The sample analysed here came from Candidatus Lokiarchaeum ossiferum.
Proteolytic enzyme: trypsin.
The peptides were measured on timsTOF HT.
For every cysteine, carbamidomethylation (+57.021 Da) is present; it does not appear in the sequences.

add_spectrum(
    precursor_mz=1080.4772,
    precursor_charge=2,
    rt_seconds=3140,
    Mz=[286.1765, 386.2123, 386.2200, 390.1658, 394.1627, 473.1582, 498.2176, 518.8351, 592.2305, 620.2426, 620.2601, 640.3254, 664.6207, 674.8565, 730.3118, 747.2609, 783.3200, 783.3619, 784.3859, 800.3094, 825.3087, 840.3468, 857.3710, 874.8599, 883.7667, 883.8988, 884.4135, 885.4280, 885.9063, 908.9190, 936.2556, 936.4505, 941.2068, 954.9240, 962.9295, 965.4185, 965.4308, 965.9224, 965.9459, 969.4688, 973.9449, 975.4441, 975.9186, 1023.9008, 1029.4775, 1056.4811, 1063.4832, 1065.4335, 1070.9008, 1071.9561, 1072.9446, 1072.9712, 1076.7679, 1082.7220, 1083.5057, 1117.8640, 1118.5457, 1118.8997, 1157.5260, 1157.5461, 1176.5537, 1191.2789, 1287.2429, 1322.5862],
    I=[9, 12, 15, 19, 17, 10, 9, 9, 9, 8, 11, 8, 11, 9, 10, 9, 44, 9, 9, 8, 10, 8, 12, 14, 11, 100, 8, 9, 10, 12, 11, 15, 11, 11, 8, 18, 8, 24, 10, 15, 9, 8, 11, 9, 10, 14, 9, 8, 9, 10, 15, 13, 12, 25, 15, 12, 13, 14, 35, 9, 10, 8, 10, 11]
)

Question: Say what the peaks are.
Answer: 386.21 (y3 +NPR); 969.47 (y7); 1157.55 (y9 +TS); 883.90 (y14(2+)); 965.43 (y15(2+) +Y); 394.16 (b3 +TEY); 620.26 (b5 +PE); 783.32 (b6 +Y); 840.35 (b7 +G); 1071.96 (p-17(2+)); 390.17 (int(EYP))

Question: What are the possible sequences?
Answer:
- TEYPEYGYTSWSYFNPR - 0.99

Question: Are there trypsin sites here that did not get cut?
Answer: Zero missed sites.